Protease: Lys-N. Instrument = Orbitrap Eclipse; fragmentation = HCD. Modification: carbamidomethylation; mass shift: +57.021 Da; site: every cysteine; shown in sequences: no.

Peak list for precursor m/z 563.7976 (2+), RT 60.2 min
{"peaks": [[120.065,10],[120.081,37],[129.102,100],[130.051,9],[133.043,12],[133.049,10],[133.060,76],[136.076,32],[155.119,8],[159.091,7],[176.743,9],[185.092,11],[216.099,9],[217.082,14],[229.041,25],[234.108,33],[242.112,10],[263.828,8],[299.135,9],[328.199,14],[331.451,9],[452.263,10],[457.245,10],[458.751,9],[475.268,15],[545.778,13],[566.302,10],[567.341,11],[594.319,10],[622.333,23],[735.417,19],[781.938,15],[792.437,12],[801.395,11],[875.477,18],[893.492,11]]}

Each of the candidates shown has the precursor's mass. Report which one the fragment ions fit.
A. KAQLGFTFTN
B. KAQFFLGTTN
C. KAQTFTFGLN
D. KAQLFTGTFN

B, KAQFFLGTTN. Matched b and y ions stand at 4 for A, 8 for B, 2 for C and 2 for D.

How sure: 0.99
What each peak is: y1 133.06 | y2 234.11 | b3 328.20 | b4 475.27 | b5 622.33 | b6 735.42 | b7 792.44 | b8 893.49 | y2-H2O 216.10 | y2-NH3 217.08 | b8-H2O 875.48 | imm F 120.08